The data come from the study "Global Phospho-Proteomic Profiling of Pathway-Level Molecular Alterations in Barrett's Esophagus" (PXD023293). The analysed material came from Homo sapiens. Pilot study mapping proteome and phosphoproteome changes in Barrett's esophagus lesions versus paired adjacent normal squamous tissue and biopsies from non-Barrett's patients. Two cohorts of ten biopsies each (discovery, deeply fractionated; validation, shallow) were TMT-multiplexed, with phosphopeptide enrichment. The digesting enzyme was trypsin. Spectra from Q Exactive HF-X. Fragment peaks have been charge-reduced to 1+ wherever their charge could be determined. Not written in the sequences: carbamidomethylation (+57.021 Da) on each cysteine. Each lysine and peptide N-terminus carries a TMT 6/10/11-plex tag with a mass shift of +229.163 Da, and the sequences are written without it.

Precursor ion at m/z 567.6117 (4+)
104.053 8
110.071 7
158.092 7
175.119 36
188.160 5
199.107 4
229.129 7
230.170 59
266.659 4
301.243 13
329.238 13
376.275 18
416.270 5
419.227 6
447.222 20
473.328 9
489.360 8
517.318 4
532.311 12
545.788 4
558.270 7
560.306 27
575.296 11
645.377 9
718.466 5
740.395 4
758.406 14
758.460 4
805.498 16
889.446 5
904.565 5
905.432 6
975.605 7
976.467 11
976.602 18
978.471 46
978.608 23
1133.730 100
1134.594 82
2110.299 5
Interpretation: KQSPPKNVVEPK (about even)
Assignments: 230.170 intact tag, 376.275 y1, 473.328 y2, 978.608 b5-H2O